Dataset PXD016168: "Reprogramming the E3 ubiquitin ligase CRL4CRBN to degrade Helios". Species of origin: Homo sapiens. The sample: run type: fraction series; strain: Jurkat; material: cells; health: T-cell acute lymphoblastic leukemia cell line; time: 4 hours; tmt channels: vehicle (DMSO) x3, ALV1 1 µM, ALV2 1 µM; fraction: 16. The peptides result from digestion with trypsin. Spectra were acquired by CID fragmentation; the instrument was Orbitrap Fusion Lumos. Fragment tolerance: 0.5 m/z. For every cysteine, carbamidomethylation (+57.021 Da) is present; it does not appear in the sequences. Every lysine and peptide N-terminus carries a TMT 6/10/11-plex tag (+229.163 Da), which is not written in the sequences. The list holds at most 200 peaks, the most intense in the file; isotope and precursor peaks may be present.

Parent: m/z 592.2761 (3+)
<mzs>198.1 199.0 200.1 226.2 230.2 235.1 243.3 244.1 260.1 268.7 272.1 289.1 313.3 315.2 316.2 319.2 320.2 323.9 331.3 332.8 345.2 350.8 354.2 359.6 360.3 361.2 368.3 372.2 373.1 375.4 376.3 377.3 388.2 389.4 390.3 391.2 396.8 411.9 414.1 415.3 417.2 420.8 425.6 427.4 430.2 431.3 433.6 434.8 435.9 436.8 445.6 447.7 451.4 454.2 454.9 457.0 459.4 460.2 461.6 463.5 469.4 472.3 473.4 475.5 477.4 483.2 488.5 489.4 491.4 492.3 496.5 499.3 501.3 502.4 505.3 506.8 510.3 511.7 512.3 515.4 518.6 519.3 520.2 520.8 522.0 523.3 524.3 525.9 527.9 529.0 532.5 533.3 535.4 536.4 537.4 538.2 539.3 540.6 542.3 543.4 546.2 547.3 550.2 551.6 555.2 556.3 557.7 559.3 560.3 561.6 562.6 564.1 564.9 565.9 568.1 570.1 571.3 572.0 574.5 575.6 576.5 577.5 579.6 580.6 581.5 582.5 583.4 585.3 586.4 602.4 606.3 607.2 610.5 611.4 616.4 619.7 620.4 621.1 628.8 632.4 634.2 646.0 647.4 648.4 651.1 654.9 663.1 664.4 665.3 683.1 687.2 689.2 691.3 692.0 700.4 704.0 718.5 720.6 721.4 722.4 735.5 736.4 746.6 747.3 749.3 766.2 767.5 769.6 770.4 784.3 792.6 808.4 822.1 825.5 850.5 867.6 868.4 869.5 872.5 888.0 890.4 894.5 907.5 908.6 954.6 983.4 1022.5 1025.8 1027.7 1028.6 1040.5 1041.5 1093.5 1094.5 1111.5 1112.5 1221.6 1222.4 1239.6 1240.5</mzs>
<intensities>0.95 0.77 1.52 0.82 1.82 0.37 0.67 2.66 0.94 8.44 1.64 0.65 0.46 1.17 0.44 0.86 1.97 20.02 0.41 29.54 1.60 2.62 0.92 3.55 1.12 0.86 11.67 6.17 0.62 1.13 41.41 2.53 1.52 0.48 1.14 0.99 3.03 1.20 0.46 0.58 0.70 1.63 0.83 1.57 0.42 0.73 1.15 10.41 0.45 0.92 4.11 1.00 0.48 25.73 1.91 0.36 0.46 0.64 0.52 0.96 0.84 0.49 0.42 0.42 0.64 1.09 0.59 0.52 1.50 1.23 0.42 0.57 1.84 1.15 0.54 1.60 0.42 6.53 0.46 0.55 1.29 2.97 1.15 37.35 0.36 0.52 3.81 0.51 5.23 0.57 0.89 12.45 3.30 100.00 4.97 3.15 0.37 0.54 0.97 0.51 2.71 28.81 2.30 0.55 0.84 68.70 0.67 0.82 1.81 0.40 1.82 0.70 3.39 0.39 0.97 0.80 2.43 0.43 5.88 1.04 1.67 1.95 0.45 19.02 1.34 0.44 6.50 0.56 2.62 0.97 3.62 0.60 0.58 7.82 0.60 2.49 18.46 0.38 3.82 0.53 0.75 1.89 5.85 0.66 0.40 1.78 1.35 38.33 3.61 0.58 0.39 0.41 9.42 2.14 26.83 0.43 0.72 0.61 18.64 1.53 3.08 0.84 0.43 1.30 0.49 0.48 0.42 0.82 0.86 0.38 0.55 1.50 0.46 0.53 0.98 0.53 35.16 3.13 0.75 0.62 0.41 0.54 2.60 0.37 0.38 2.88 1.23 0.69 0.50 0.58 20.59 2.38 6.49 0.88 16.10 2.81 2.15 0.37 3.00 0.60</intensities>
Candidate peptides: {"CTDDFN[Deamidated]GAQCK": "confident, 99%"}
PTMs: deamidation on N6
Formula: C67[13C]8H117N17[15N]2O26S2
Monoisotopic mass: 1773.8068 Da
Mass error: -0.2 ppm
Explained intensity: 73%
Bond coverage: 8 of 10
Protein match: 26S proteasome regulatory subunit 6A (PSMC3, P17980)
Location: 387-397
Organism: Homo sapiens
Stretches of unproven order: C1-D3
Ions assigned: 536.4 [y2] | 556.3 [b8(2+)] | 376.3 [y1] | 664.4 [y3] | 520.8 [b7(2+)] | 868.4 [b5] | 332.8 [y3(2+)] | 547.3 [b8-18(2+)] | 700.4 [b10(2+)] | 454.2 [y6(2+)] | 1040.5 [b7] | 721.4 [b4] | 620.4 [b9(2+)] | 1111.5 [b8] | 368.3 [y4(2+)] | 434.8 [b5(2+)] | 691.3 [b10-18(2+)] | 268.7 [y2(2+)] | 611.4 [b9-18(2+)] | 511.7 [b7-18(2+)] | 1093.5 [b8-18] | 647.4 [y3-17] | 527.9 [y7(2+)] | 537.4 [y2 13C] | 606.3 [b3] | 665.3 [y3 13C] | 869.5 [b5 13C] | 735.5 [y4] | 396.8 [y5(2+)] | 1239.6 [b9] | 983.4 [b6] | 1112.5 [b8 13C] | 907.5 [y6] | 377.3 [y1 13C] | 1041.5 [b7 13C] | 1221.6 [b9-18] | 722.4 [b4 13C] | 1094.5 [b8-18 13C] | 736.4 [y4 13C] | 648.4 [y3-17 13C] | 1240.5 [b9 13C] | 607.2 [b3 13C] | 908.6 [y6 13C] | 1222.4 [b9-18 13C]